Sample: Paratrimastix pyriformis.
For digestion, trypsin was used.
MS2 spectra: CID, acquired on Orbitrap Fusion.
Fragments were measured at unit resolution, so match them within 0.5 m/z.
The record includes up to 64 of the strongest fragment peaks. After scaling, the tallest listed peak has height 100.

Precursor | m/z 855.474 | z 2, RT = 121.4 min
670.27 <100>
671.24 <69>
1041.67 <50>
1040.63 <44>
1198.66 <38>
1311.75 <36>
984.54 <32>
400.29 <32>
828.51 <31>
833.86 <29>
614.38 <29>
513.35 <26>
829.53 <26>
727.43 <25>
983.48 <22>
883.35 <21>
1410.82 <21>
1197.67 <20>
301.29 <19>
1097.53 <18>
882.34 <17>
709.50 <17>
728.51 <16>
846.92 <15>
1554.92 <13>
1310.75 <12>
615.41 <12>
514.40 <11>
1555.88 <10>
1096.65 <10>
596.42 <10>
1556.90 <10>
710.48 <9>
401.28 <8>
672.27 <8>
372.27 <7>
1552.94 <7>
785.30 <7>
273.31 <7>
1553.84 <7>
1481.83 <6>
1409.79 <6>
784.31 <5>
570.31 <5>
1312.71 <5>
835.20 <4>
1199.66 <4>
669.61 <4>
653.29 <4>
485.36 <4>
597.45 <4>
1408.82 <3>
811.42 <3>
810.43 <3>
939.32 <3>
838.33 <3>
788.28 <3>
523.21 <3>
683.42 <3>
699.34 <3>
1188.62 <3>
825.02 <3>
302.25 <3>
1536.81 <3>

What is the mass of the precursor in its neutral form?
1708.933 Da, obtained as 2 × (m/z − 1.00728).

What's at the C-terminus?
Arginine (R)

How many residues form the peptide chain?
14 residues long.

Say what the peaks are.
523.21	y5
670.27	y6
785.30	y7
882.34	y8
983.48	y9
1096.65	y10
1197.67	y11
1310.75	y12
1409.79	y13
301.29	b1
400.29	b2
513.35	b3
614.38	b4
727.43	b5
828.51	b6
1040.63	b8
653.29	y6-NH3
596.42	b4-H2O
709.50	b5-H2O
810.43	b6-H2O
273.31	a1
372.27	a2
485.36	a3
699.34	a5
401.28	b2 isotope
514.40	b3 isotope
597.45	b4-H2O isotope
615.41	b4 isotope
710.48	b5-H2O isotope

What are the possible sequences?
(+229.16)-AVLTITPDFGYGAR
Assignment confidence: confident, 99%
Other contenders: n/a

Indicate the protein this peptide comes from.
peptidylprolyl isomerase (PAPYR_9956, A0ABQ8UB83), residues 72 to 85.

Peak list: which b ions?
b1, b2, b3, b4, b5, b6 and b8.

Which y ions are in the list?
y5, y6, y7, y8, y9, y10, y11, y12 and y13.